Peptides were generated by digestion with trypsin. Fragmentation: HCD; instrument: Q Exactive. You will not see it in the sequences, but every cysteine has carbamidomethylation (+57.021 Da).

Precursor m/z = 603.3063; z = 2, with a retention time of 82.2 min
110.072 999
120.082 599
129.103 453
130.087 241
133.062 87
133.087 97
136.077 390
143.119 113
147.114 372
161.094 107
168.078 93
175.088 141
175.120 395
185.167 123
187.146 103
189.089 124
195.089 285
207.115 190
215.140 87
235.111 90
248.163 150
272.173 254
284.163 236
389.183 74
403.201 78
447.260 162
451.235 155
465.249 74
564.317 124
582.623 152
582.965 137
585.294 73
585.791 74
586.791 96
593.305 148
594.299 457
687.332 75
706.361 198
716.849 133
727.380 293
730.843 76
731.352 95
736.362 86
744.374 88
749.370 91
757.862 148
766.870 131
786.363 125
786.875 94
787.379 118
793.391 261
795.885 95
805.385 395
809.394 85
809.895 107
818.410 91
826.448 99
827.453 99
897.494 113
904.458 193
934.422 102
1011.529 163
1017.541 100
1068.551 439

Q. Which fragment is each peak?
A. 175.12 y1 +R; 451.24 y3 +FE; 564.32 y4 +L; 727.38 y5 +Y; 826.45 y6 +V; 897.49 y7 +A; 1011.53 y8 +N; 1068.55 y9 +G; 195.09 b2 +HG; 594.30 prec-H2O++; 447.26 int(AVYL); 110.07 imm H; 120.08 imm F; 136.08 imm Y; 827.45 y6 iso1

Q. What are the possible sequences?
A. HGNAVYLFER [0.99]